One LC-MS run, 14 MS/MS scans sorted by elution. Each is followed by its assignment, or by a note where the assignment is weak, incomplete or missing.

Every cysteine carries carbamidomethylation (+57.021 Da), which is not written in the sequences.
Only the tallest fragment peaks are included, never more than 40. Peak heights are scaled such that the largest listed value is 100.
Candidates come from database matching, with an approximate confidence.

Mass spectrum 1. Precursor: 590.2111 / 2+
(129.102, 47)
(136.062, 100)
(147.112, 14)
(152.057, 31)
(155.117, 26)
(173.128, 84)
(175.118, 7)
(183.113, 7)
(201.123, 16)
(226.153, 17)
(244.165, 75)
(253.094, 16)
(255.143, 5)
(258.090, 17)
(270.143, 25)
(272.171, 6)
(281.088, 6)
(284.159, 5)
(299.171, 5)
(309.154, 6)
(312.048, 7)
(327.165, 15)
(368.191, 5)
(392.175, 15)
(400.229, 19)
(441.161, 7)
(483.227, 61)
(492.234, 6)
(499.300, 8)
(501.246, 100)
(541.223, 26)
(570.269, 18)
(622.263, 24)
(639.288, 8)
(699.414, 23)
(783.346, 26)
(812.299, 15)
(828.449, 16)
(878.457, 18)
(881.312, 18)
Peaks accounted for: y1-H2O+ at 129.102 | y1+ at 147.112 | a2+ at 173.128 | b2-H2O+ at 183.113 | b2+ at 201.123 | y2-H2O+ at 226.153 | y2+ at 244.165 | internal LS(ph)-CO at 253.094 | internal PC at 258.090 | b3-H3PO4+ at 270.143 | internal LS(ph) at 281.088 | b4-H3PO4+ at 327.165 | y8-H3PO4++ at 441.161 | y4+ at 501.246 | prec-H3PO4++ at 541.223 | y5-H3PO4+ at 570.269 | y7+ at 812.299 | y8-H3PO4+ at 881.312
Best match: SLS(ph)GSS(ph)PCPK (prob. 0.95)
Monoisotopic mass: 1178.4080 Da
Source protein: Serine/arginine repetitive matrix protein 2 (SRRM2, Q9UQ35)
Location: 778-787

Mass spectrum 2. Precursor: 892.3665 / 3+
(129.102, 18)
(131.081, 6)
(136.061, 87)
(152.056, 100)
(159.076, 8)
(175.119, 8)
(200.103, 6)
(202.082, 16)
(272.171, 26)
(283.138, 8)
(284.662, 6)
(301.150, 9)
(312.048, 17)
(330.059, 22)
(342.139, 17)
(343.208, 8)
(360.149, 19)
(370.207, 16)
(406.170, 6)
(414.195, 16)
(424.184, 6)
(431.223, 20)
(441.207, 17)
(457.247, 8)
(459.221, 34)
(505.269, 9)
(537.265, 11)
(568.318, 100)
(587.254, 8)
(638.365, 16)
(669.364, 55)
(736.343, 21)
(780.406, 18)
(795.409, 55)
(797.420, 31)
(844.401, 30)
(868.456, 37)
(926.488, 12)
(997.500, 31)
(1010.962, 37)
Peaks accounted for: a2+ at 131.081 | b2+ at 159.076 | y1+ at 175.119 | internal AQ at 200.103 | internal SN at 202.082 | y2+ at 272.171 | internal SNV-H2O at 283.138 | y5++ at 284.662 | internal SNV at 301.150 | b4-H2O+ at 342.139 | y3+ at 343.208 | b4+ at 360.149 | a5+ at 431.223 | b5-H2O+ at 441.207 | b5+ at 459.221 | y5+ at 568.318 | y6+ at 669.364 | y7+ at 797.420 | y8+ at 868.456 | y9+ at 997.500
Best match: SASNVPS(ph)GKS(ph)TDEEEEAQTPQAPR (prob. 0.40) / SASNVPS(ph)GKST(ph)DEEEEAQTPQAPR (prob. 0.20) / SASNVPSGKS(ph)T(ph)DEEEEAQTPQAPR (prob. 0.20) / anything else (prob. 0.20)
The site of the modification is ambiguous.
Source protein: REST corepressor 3 (RCOR3, Q9P2K3)
Location: 366-389

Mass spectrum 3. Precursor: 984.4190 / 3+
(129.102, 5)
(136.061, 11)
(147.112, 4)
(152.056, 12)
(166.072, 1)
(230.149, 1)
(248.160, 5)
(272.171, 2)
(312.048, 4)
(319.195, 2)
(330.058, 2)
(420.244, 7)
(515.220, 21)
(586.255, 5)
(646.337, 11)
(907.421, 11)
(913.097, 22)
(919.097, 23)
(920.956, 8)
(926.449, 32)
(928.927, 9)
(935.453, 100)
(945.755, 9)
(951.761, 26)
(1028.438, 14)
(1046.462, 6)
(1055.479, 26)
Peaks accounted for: y1-H2O+ at 129.102 | y1+ at 147.112 | y2-H2O+ at 230.149 | y2+ at 248.160 | y3+ at 319.195 | y4+ at 420.244 | b5+ at 515.220 | b6+ at 586.255 | y6+ at 646.337 | b18-H3PO4++ at 928.927 | prec-H3PO4+++ at 951.761 | b10-H2O+ at 1028.438 | b10+ at 1046.462
Best match: RGEGDAPFSEPGTTS(ph)TQRPSS(ph)PETATK (prob. 0.20) / RGEGDAPFS(ph)EPGTTSTQRPSS(ph)PETATK (prob. 0.15) / RGEGDAPFSEPGT(ph)TSTQRPSS(ph)PETATK (prob. 0.10) / RGEGDAPFSEPGTT(ph)STQRPSS(ph)PETATK (prob. 0.10) / anything else (prob. 0.45)
The site of the modification is ambiguous.

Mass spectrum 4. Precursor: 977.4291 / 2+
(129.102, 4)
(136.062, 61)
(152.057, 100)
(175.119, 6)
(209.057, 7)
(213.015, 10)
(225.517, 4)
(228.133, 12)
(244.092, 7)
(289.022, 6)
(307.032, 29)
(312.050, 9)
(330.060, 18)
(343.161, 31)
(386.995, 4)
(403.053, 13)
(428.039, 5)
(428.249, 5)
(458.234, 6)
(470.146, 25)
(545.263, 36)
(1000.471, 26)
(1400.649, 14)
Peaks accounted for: y1+ at 175.119 | b2+ at 228.133 | b3+ at 343.161 | y4+ at 458.234 | y5+ at 545.263 | y10-H3PO4+ at 1000.471 | y15-H3PO4+ at 1400.649
Best match: VQDLSAGGQGS(ph)LTDSGPER (prob. 0.85) / anything else (prob. 0.15)
Monoisotopic mass: 1952.8477 Da
Source protein: Alpha-taxilin (TXLNA, P40222)
Location: 485-503

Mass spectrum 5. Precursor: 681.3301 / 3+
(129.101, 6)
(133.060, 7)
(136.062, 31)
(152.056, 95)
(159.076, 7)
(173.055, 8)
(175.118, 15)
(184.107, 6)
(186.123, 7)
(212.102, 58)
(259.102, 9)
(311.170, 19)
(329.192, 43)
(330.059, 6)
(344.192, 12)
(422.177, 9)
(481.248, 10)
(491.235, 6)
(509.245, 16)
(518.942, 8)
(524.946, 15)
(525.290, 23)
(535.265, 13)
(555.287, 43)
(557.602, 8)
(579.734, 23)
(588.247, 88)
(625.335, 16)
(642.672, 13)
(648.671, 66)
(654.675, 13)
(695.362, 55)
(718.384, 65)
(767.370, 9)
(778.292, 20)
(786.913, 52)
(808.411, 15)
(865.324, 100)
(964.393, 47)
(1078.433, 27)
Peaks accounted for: y1+ at 175.118 | b4+ at 259.102 | y3+ at 329.192 | a6+ at 481.248 | b6-H2O+ at 491.235 | b6+ at 509.245 | y10-H3PO4++ at 525.290 | y5+ at 555.287 | y12-H3PO4++ at 625.335 | prec-H3PO4+++ at 648.671 | b15-H3PO4++ at 695.362 | y14-H3PO4++ at 718.384 | y14++ at 767.370 | y15-H3PO4++ at 786.913 | b17-H3PO4++ at 808.411
Best match: SGGGLHSVAEGVRLS(ph)PEPGR (prob. 0.90)
Monoisotopic mass: 2040.9742 Da
Source protein: Box C/D snoRNA protein 1 (ZNHIT6, Q9NWK9)
Location: 11-30

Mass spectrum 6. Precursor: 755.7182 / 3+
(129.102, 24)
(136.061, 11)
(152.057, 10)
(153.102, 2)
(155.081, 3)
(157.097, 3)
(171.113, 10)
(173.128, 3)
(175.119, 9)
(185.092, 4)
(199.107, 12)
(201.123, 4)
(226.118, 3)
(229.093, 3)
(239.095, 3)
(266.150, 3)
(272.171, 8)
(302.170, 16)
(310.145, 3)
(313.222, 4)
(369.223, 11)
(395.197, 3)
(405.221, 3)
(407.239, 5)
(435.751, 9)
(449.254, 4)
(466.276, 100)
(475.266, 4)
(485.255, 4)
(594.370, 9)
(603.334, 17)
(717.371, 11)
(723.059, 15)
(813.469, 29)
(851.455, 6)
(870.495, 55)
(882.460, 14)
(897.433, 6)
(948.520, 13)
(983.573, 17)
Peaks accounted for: internal GP at 155.081 | internal LG at 171.113 | internal SI-CO at 173.128 | y1+ at 175.119 | internal SI at 201.123 | y2+ at 272.171 | y5++ at 302.170 | b3+ at 313.222 | y3+ at 369.223 | internal GPIH at 405.221 | y7++ at 407.239 | y8++ at 435.751 | y4-NH3+ at 449.254 | y4+ at 466.276 | b10-H3PO4++ at 485.255 | y5+ at 603.334 | prec-H3PO4+++ at 723.059 | y7+ at 813.469 | y8+ at 870.495 | b9-H3PO4+ at 882.460 | y9+ at 983.573
Best match: KLAS(ph)QGDSISSQLGPIHPPPR (prob. 0.40) / KLASQGDS(ph)ISSQLGPIHPPPR (prob. 0.30) / KLASQGDSIS(ph)SQLGPIHPPPR (prob. 0.20) / KLASQGDSISS(ph)QLGPIHPPPR (prob. 0.10)
The site of the modification is ambiguous.
Source protein: Far upstream element-binding protein 2 (KHSRP, Q92945)
Location: 122-142

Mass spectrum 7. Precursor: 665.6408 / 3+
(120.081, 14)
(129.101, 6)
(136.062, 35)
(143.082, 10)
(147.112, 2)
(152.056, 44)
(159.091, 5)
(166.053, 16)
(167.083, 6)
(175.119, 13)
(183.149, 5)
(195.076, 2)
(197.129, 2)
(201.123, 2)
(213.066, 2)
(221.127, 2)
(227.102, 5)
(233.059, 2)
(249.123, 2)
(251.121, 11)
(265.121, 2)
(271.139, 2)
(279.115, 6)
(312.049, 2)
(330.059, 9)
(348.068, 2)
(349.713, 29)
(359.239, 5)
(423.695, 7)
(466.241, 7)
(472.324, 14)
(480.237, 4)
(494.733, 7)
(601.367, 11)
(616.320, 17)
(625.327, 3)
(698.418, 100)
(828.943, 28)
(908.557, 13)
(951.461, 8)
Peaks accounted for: b2+ at 143.082 | y1+ at 175.119 | internal EP at 227.102 | y6++ at 349.713 | y3+ at 359.239 | y4+ at 472.324 | y5+ at 601.367 | y6+ at 698.418 | y8+ at 908.557
Best match: AAGGNS(ph)REPS(ph)PLPELALR (prob. 0.90)
Monoisotopic mass: 1993.9024 Da
Source protein: T-box transcription factor TBX2 (TBX2, Q13207)
Location: 648-665

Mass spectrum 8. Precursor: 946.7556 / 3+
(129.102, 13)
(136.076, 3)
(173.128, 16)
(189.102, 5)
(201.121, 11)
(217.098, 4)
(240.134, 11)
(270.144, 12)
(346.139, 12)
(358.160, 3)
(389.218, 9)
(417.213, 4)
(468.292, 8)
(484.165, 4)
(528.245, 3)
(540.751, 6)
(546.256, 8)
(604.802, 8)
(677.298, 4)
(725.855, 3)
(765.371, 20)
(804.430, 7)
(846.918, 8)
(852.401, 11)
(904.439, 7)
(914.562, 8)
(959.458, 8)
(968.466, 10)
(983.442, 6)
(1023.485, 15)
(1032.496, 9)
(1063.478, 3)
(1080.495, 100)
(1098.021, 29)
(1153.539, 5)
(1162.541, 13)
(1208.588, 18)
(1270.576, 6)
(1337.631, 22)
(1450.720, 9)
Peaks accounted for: Imm-Y at 136.076 | a2+ at 173.128 | b2+ at 201.121 | b3-H3PO4+ at 270.144 | internal DEL at 358.160 | b4-H3PO4+ at 417.213 | y9++ at 540.751 | b5-H3PO4+ at 546.256 | y10++ at 604.802 | b6-H3PO4+ at 677.298 | y12++ at 725.855 | y6+ at 765.371 | y14++ at 846.918 | y7+ at 852.401 | y15++ at 904.439 | y16-H2O++ at 959.458 | y16++ at 968.466 | y8+ at 983.442 | y17-H2O++ at 1023.485 | y17++ at 1032.496 | y9-NH3+ at 1063.478 | y9+ at 1080.495 | y18++ at 1098.021 | y19-H2O++ at 1153.539 | y19++ at 1162.541 | y10+ at 1208.588 | y21-H3PO4++ at 1270.576 | y11+ at 1337.631 | y12+ at 1450.720
Best match: SLS(ph)FEMQQDELIEKPMSPMQYAR (prob. 0.98)
Monoisotopic mass: 2837.2475 Da
Source protein: Influenza virus NS1A-binding protein (IVNS1ABP, Q9Y6Y0)
Location: 336-358

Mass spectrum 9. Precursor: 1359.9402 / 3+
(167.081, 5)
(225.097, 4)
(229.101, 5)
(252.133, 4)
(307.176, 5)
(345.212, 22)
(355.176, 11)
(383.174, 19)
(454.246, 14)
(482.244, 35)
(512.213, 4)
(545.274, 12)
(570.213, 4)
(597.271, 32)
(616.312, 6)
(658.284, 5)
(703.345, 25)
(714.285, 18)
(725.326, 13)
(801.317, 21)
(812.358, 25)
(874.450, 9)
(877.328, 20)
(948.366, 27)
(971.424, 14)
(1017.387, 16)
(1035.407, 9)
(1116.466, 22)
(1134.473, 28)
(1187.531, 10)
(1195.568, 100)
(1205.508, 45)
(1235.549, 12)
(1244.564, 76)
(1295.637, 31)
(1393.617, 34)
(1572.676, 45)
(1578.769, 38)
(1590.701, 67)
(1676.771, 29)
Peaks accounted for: b2+ at 225.097 | internal PM at 229.101 | internal PGP at 252.133 | y3+ at 345.212 | internal PGPM at 383.174 | internal PGPMV at 482.244 | y4+ at 512.213 | y5-H3PO4+ at 545.274 | b5+ at 570.213 | internal PGPMVD at 597.271 | y6-H3PO4+ at 616.312 | internal PMVDQS at 658.284 | y7-H3PO4+ at 703.345 | y6+ at 714.285 | y7+ at 801.317 | b8+ at 877.328 | b9+ at 948.366 | y9+ at 971.424 | b10-H2O+ at 1017.387 | b10+ at 1035.407 | b11-H2O+ at 1116.466 | b11+ at 1134.473 | y11-H2O+ at 1187.531 | y24-H3PO4++ at 1195.568 | b12+ at 1205.508 | y24-H2O++ at 1235.549 | y24++ at 1244.564 | y13-H3PO4+ at 1295.637 | y13+ at 1393.617 | b16-H2O+ at 1572.676 | y16-H3PO4+ at 1578.769 | b16+ at 1590.701 | y16+ at 1676.771
Best match: HSSEESGYASVAGQSLPGPMVDQSPSVSTSFGLSAMS(ph)PTK (prob. 0.90)
Monoisotopic mass: 4076.8021 Da
Source protein: Zinc finger and BTB domain-containing protein 16 (ZBTB16, Q05516)
Location: 161-200

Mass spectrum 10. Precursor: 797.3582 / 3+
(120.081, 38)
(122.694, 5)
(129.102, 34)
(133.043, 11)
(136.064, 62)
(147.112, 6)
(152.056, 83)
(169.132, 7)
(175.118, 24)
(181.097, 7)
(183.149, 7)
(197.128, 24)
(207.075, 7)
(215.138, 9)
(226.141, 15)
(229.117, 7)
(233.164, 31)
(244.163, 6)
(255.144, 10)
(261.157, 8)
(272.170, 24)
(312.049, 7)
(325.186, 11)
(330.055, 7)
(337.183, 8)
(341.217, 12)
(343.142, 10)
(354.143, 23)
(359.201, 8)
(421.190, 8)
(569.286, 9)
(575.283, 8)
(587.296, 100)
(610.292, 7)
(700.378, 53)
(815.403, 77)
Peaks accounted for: Imm-F at 120.081 | Imm-C(cam) at 133.043 | y1+ at 175.118 | internal TI-H2O at 197.128 | internal TI at 215.138 | internal ID at 229.117 | a2+ at 233.164 | y2-NH3+ at 255.144 | b2+ at 261.157 | y2+ at 272.170 | y3+ at 359.201 | b3+ at 421.190 | y5-H2O+ at 569.286 | y5+ at 587.296 | y6+ at 700.378 | y7+ at 815.403
Best match: FICVT(ph)PTTCSNTIDLPMSPR (prob. 0.40) / FICVTPTTCS(ph)NTIDLPMSPR (prob. 0.20) / FICVTPTTCSNT(ph)IDLPMSPR (prob. 0.15) / FICVTPTT(ph)CSNTIDLPMSPR (prob. 0.10) / anything else (prob. 0.15)
The site of the modification is ambiguous.

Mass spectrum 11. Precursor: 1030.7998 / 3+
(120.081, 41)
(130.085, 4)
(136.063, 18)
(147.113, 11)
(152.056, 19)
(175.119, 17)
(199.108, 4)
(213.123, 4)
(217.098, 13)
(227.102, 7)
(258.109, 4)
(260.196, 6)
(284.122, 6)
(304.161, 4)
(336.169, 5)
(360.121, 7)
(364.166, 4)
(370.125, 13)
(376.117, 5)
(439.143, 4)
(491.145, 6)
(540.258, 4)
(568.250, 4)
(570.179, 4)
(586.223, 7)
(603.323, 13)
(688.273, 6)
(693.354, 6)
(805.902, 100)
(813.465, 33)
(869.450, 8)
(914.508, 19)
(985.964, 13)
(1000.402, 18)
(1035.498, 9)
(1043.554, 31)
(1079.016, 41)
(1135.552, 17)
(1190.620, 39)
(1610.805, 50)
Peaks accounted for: Imm-F at 120.081 | y1+ at 175.119 | internal TP at 199.108 | b2-H3PO4+ at 217.098 | internal PE at 227.102 | internal ADP at 284.122 | y2+ at 304.161 | b3-H3PO4+ at 364.166 | internal PEGHF at 568.250 | y4+ at 603.323 | y13++ at 805.902 | y6+ at 813.465 | y7+ at 914.508 | y17++ at 985.964 | y8+ at 1043.554 | y19++ at 1079.016 | y20++ at 1135.552 | y9+ at 1190.620 | y13+ at 1610.805
Best match: FS(ph)FSGNTLVSSSADPEGHFETPIWIER (prob. 0.70) / FSFS(ph)GNTLVSSSADPEGHFETPIWIER (prob. 0.25)
The site of the modification is ambiguous.
Source protein: Neutral alpha-glucosidase AB (GANAB, Q14697)
Location: 865-891

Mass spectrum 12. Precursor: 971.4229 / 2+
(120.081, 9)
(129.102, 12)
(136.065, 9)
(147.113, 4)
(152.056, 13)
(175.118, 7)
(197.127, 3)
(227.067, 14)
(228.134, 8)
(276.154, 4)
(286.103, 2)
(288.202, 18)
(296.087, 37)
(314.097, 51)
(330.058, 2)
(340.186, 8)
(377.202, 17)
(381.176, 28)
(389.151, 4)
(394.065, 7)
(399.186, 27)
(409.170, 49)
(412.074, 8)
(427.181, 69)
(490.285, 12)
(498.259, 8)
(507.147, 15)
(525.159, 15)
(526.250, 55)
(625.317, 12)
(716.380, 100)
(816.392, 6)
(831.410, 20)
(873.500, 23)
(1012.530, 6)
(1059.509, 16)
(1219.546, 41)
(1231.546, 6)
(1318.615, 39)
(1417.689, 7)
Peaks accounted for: y1-H2O+ at 129.102 | y1+ at 147.113 | b2-H3PO4+ at 227.067 | y2+ at 276.154 | b3-H3PO4+ at 314.097 | internal PEL at 340.186 | y3+ at 377.202 | internal VCE at 389.151 | b3-H2O+ at 394.065 | b3+ at 412.074 | b4-H3PO4+ at 427.181 | y4+ at 490.285 | b4-H2O+ at 507.147 | b4+ at 525.159 | b5-H3PO4+ at 526.250 | b6-H3PO4+ at 625.317 | y6+ at 716.380 | y7+ at 831.410 | y9+ at 1059.509 | y10+ at 1219.546 | y11+ at 1318.615 | y12+ at 1417.689
Best match: (ac)-S(ph)DSLVVCEVDPELTEK (prob. 0.95)
Monoisotopic mass: 1940.8326 Da
Source protein: Glia maturation factor gamma (GMFG, O60234)
Location: 2-17

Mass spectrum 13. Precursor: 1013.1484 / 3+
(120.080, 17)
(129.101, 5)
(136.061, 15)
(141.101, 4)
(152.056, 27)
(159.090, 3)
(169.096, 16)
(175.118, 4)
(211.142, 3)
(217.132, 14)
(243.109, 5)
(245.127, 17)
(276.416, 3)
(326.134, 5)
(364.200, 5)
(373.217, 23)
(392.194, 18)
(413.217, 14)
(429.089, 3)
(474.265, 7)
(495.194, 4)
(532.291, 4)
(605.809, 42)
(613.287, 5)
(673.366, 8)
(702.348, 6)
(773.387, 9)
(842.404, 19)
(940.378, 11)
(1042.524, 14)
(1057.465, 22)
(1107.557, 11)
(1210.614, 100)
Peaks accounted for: Imm-F at 120.080 | internal PA-CO at 141.101 | internal PA at 169.096 | y1+ at 175.118 | internal LP at 211.142 | internal PF-CO at 217.132 | b2+ at 243.109 | internal PF at 245.127 | y3+ at 373.217 | internal PFF at 392.194 | internal PAPF at 413.217 | y4+ at 474.265 | y12-H3PO4++ at 605.809 | internal PAPFFL at 673.366 | y6+ at 702.348 | y7+ at 773.387 | y8-H3PO4+ at 842.404 | y8+ at 940.378 | y10-H3PO4+ at 1042.524 | b10+ at 1057.465 | y12-H3PO4+ at 1210.614
Best match: NQGETPTTEVPAPFFLPASLS(ph)ANNTPTR (prob. 0.90)
Monoisotopic mass: 3036.4230 Da
Source protein: Cell division cycle protein 23 homolog (CDC23, Q9UJX2)
Location: 558-585

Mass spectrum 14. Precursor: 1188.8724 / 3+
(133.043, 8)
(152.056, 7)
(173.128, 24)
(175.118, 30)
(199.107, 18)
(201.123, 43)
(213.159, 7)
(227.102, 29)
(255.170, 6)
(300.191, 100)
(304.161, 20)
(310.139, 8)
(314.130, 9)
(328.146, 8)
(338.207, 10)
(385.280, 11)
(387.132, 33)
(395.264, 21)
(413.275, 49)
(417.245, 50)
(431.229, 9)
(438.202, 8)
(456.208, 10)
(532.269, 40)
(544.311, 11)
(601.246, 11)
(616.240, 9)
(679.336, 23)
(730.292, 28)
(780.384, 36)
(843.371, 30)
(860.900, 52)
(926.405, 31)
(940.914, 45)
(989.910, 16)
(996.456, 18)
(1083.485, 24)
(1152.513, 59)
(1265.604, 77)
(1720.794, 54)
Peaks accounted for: Imm-C(cam) at 133.043 | a2+ at 173.128 | y1+ at 175.118 | internal PE-CO at 199.107 | b2+ at 201.123 | internal LV at 213.159 | internal PE at 227.102 | b3+ at 300.191 | y2+ at 304.161 | internal PET-H2O at 310.139 | internal PET at 328.146 | a4+ at 385.280 | internal CPE at 387.132 | b4-H2O+ at 395.264 | b4+ at 413.275 | y3+ at 417.245 | internal PETQ at 456.208 | y4+ at 532.269 | b5+ at 544.311 | internal PESSAE at 601.246 | y5+ at 679.336 | y6+ at 780.384 | y15-H3PO4++ at 860.900 | y16-H3PO4++ at 940.914 | y16++ at 989.910 | y8+ at 996.456 | y9+ at 1083.485 | y10-H3PO4+ at 1152.513 | y11-H3PO4+ at 1265.604 | y15-H3PO4+ at 1720.794
Best match: SLVLMPESSAEEITVCPETQLS(ph)SSETFDLER (prob. 0.95)
Monoisotopic mass: 3563.5936 Da
Source protein: BRCA1-A complex subunit RAP80 (UIMC1, Q96RL1)
Location: 430-460

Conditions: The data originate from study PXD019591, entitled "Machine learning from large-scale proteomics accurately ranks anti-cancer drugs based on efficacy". The sample comes from Homo sapiens. Sample details: material: cancer cell line. Enzymatic digestion was performed using trypsin. Note that the instrument was Q Exactive Plus.